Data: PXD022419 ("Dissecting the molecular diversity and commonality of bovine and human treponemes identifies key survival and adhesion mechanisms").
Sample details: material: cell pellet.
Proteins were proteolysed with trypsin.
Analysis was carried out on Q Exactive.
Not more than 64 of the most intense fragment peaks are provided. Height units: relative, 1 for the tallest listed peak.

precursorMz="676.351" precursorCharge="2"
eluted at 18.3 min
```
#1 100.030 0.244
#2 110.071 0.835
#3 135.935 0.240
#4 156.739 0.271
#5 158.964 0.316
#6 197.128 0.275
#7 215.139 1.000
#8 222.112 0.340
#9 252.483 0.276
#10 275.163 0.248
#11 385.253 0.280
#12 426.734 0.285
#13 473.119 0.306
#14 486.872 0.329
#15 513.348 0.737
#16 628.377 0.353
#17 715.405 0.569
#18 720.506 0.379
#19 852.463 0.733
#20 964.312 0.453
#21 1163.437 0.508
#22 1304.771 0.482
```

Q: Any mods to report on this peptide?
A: Modifications to report: none.

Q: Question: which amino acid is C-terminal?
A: Arginine, i.e. R.

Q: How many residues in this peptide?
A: A total of 11 residues.

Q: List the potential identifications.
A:
1) EIEQHSDKPIR (very strong)

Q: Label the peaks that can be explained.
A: 110.07 immonium H, 215.14 a2, 385.25 y3, 426.73 y7++, 513.35 y4, 628.38 y5, 715.41 y6, 852.46 y7